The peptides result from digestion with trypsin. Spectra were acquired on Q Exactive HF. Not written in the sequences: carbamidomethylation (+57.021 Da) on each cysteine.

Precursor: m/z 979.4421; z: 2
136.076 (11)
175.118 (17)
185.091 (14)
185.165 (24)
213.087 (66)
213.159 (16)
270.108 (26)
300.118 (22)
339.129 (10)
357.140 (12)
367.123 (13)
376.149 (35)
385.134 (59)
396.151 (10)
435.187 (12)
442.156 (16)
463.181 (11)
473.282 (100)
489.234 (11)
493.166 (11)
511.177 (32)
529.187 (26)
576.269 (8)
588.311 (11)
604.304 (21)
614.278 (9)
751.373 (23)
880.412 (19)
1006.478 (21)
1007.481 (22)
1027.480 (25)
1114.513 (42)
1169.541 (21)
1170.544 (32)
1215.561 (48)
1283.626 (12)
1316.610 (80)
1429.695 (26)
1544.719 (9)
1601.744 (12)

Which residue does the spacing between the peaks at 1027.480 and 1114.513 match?
The spacing comes out at 87.033. That corresponds to serine (S), residue mass 87.032.

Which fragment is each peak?
136.076 imm Y; 175.118 y1; 185.091 int. PD-CO; 213.087 int. PD; 270.108 int. GPD; 339.129 b4-H2O; 357.140 b4; 385.134 int. PDGD; 396.151 b5-H2O; 473.282 y4; 511.177 b6-H2O; 529.187 b6; 588.311 y5; 751.373 y6; 880.412 y7; 1027.480 y8; 1114.513 y9; 1215.561 y10; 1316.610 y11; 1429.695 y12; 1544.719 y13; 1601.744 y14

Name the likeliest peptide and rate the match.
SGPDGDITTSFEYDGIQR
Certainty: confident

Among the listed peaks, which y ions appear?
y1, y4, y5, y6, y7, y8, y9, y10, y11, y12, y13 and y14.